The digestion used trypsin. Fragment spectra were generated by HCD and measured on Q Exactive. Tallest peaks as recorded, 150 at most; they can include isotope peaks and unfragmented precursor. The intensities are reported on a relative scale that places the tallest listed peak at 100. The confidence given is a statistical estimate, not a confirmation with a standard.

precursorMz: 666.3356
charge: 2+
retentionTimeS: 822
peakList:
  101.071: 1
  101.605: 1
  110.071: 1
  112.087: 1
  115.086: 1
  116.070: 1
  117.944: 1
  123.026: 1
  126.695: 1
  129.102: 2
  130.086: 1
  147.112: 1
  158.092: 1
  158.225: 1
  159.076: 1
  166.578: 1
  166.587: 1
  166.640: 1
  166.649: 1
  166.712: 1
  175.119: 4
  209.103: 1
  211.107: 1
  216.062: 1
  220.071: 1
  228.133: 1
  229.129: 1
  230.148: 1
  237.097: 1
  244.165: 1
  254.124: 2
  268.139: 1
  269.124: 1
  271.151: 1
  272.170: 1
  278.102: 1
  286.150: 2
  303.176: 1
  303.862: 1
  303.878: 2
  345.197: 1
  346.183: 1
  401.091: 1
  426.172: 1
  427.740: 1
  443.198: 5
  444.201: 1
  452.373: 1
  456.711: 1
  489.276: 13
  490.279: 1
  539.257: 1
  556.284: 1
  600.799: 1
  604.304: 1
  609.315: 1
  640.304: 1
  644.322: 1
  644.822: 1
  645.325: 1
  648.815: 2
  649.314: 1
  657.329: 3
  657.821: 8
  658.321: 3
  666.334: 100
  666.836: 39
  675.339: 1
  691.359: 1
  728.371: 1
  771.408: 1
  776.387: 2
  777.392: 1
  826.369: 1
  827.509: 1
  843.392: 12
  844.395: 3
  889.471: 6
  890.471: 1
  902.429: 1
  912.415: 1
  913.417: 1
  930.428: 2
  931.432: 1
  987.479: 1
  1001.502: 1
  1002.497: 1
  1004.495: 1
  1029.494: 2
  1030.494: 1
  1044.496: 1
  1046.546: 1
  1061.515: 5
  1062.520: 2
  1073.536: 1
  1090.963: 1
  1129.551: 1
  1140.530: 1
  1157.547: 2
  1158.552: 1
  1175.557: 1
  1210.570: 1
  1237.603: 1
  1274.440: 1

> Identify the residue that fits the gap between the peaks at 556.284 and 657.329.
They sit 101.045 apart, and that matches threonine (T) (residue mass 101.048).

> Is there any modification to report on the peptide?
The answer is no.

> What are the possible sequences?
#1 NRGDLTADSVQR: 99%

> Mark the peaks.
p^2 (666.334), p^2 M+1 (666.836), y4 (489.276), b8 (843.392), p-17^2 (657.821), y8 (889.471), b4 (443.198), y10 (1061.515), y1 (175.119), p-17^2 M+1 (658.321), b6 (657.329), b8 M+1 (844.395), y7 (776.387), b11 (1157.547), b10 (1029.494), b2-17 (254.124), y2-17 (286.150), b9 (930.428), y10 M+1 (1062.520), b2 (271.151), a10 (1001.502), y6 (675.339), b9-18 (912.415), b4-17 (426.172), y5 (604.304), a11 (1129.551), b11 M+1 (1158.552), y8 M+1 (890.471), y4 M+1 (490.279), y9 (1004.495), y1-17 (158.092), b8-17 (826.369), y2 (303.176), b7 (728.371), R-17 immonium (112.087), b6-17 (640.304), a10 M+1 (1002.497), b10 M+1 (1030.494), b11-17 (1140.530), b5 (556.284), b9-18^2 (456.711), y11^2 (609.315), b4 M+1 (444.201), y11-17^2 (600.799), y9-17 (987.479), Q immonium (101.071), y10-17 (1044.496), b9 M+1 (931.432), VQ internal (228.133), b5-17 (539.257), b9-18 M+1 (913.417), y7 M+1 (777.392), a9 (902.429)

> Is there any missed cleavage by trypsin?
Missed cleavages: 1; C-terminal to R2.

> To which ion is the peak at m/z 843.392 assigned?
You are looking at b8 at m/z 843.392, which corresponds to the first 8 residues (NRGDLTAD), charge 1+.

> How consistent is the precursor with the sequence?
Compared with the calculated m/z (666.3367), the error amounts to -1.7 ppm.